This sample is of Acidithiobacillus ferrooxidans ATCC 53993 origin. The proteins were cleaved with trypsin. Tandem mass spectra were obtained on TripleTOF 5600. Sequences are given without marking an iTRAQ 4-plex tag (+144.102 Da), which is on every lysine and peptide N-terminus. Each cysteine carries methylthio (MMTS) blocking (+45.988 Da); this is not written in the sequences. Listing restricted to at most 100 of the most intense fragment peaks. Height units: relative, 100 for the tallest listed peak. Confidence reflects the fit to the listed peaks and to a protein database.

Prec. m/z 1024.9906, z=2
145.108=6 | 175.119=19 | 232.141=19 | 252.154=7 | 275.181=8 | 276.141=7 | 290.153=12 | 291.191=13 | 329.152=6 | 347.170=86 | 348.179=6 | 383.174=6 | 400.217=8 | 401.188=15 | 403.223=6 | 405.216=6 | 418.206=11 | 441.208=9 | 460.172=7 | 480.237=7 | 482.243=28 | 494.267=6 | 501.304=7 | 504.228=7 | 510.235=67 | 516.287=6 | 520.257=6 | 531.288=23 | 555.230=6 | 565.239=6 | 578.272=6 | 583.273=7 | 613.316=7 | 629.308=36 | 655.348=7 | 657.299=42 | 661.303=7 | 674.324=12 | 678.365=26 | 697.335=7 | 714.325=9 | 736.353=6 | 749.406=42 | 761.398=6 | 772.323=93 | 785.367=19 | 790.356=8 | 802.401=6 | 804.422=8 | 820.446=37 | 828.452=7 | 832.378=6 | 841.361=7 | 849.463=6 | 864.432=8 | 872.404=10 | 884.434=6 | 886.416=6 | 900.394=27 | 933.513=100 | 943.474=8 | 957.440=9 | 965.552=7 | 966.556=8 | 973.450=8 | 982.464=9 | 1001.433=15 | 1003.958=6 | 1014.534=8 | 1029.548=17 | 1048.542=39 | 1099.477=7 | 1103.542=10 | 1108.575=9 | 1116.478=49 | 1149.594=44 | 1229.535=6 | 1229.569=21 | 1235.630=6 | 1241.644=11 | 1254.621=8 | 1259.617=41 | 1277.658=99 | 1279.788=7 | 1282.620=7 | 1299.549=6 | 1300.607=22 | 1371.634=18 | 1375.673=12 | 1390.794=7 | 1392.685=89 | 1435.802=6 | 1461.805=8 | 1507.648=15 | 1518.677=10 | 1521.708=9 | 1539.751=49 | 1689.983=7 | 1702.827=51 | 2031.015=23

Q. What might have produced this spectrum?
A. SDYFDQTDLAAFIQDR (prob. 99%)

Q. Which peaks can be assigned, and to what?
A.
| m/z | ion |
|---|---|
| 175.12 | y1 |
| 232.14 | b1 |
| 290.15 | int AAF |
| 329.15 | b2-18 |
| 347.17 | b2 |
| 418.21 | y3 |
| 460.17 | int DQTD |
| 482.24 | a3 |
| 510.24 | b3 |
| 531.29 | y4 |
| 629.31 | a4 |
| 657.30 | b4 |
| 678.37 | y5 |
| 749.41 | y6 |
| 772.32 | b5 |
| 820.45 | y7 |
| 900.39 | b6 |
| 933.51 | y8 |
| 973.45 | a7 |
| 1001.43 | b7 |
| 1048.54 | y9 |
| 1116.48 | b8 |
| 1149.59 | y10 |
| 1229.54 | b9 |
| 1259.62 | y11-18 |
| 1277.66 | y11 |
| 1300.61 | b10 |
| 1371.63 | b11 |
| 1375.67 | y12-17 |
| 1392.69 | y12 |
| 1518.68 | b12 |
| 1521.71 | y13-18 |
| 1539.75 | y13 |
| 1702.83 | y14 |